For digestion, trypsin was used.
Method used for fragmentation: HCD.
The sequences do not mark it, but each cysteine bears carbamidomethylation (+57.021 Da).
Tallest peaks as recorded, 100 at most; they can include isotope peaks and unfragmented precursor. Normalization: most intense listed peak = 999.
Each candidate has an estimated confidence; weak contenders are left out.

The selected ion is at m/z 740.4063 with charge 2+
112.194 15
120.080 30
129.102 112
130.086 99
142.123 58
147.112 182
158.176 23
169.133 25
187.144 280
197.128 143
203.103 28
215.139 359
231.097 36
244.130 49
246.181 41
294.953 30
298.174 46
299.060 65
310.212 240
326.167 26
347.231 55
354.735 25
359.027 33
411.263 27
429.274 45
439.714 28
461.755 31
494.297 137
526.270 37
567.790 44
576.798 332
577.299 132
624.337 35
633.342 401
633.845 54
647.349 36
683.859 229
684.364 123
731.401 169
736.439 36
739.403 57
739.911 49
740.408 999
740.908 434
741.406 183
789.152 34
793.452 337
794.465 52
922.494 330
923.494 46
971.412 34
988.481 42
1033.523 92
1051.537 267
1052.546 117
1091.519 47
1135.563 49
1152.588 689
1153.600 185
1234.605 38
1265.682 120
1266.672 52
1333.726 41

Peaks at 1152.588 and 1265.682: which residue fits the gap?
The distance between the peaks is 113.094, which fits the residue mass of leucine or isoleucine (L/I), 113.084.

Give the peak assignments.
y1 +K 147.112 | y2 +V 246.181 | y3 +T 347.231 | y4 +F 494.297 | y6 +NK 736.439 | y7 +G 793.452 | y8 +E 922.494 | y8^2+ 461.755 | y9 +Q[Deamidated] 1051.537 | y9^2+ 526.270 | y10 +T 1152.588 | y10^2+ 576.798 | y11 +I 1265.682 | y11^2+ 633.342 | y12^2+ +T 683.859 | b2 +LT 215.139 | b4 +IT 429.274 | b12 1333.726 | y1-H2O 129.102 | y1-NH3 130.086 | y9-H2O 1033.523 | y10-NH3 1135.563 | y10-H2O^2+ 567.790 | y11-H2O^2+ 624.337 | b2-H2O 197.128 | b3-H2O 310.212 | b4-H2O 411.263 | a2 187.144 | parent-H2O^2+ 731.401 | parent^2+ 740.408 | TQ[Deamidated]-CO internal 203.103 | TQ[Deamidated] internal 231.097 | imm F 120.080 | y10^2+ iso1 577.299 | y11^2+ iso1 633.845 | y12^2+ iso1 684.364 | parent^2+ iso1 740.908 | parent^2+ iso2 741.406 | y8 iso1 923.494 | y9 iso1 1052.546 | y10 iso1 1153.600

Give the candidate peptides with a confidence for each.
#1 LTITQ[Deamidated]EGNKFTVK (prob. 99%)